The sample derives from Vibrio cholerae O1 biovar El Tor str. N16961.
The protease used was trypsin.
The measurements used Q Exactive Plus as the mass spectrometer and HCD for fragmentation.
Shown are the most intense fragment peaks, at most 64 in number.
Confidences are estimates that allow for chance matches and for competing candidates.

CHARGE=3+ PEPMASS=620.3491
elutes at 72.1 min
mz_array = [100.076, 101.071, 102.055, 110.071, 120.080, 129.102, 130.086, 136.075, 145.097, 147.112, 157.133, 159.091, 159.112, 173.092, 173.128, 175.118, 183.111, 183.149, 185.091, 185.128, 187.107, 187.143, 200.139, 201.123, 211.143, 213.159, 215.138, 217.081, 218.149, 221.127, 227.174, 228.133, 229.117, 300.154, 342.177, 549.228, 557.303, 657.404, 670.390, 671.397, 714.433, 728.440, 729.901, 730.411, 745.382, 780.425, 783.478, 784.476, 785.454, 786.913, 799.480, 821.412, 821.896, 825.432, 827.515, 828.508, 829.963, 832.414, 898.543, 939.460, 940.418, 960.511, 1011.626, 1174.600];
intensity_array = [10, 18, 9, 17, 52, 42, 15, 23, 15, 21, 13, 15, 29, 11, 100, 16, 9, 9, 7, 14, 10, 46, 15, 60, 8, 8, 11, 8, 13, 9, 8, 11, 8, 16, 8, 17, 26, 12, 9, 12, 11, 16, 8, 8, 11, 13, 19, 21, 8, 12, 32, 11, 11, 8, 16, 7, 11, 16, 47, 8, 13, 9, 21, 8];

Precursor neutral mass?
First m/z − 1.00728, then × 3: 1858.025 Da.

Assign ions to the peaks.
147.112 [y1], 657.404 [y6], 728.440 [y7], 799.480 [y8], 898.543 [y9], 1011.626 [y10], 729.901 [y14^2], 780.425 [y15^2], 829.963 [y16^2], 201.123 [b2], 129.102 [y1-18], 130.086 [y1-17], 183.111 [b2-18], 173.128 [a2], 120.080 [imm(F)]

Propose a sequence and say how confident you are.
* TVVTFDNAIVAAGSRPIK	very high

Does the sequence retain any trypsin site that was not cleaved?
No, none.